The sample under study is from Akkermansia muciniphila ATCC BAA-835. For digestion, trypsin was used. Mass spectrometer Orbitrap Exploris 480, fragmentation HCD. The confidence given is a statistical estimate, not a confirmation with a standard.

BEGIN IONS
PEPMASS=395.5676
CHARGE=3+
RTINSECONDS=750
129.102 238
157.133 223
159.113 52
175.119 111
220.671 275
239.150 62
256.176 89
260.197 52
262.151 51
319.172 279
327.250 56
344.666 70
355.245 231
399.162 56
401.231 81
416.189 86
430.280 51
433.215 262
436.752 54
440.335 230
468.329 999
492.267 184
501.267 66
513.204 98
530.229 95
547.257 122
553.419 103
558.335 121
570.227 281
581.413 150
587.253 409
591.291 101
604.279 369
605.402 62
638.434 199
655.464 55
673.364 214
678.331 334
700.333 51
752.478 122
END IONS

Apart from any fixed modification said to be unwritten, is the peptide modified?
No, nothing to report.

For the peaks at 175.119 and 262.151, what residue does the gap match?
With a residue mass of 87.032, serine (S) matches the gap of 87.032.

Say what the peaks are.
- 175.119: y(1)
- 239.150: b(2)-17
- 256.176: b(2)
- 262.151: y(2)
- 319.172: y(3)
- 327.250: a(3)
- 355.245: b(3)
- 416.189: y(4)-17
- 433.215: y(4)
- 440.335: a(4)
- 468.329: b(4)
- 530.229: y(5)-17
- 547.257: y(5)
- 553.419: a(5)
- 581.413: b(5)
- 587.253: y(6)-17
- 604.279: y(6)
- 638.434: b(6)
- 700.333: y(7)-17
- 752.478: b(7)

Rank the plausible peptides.
VRVIIGNNGSR
How sure: 99%

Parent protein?
17 kDa surface antigen (Amuc_1310, B2URP9), residues 145 to 155.

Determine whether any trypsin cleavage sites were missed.
Cleavage was missed after R2, for a total of 1.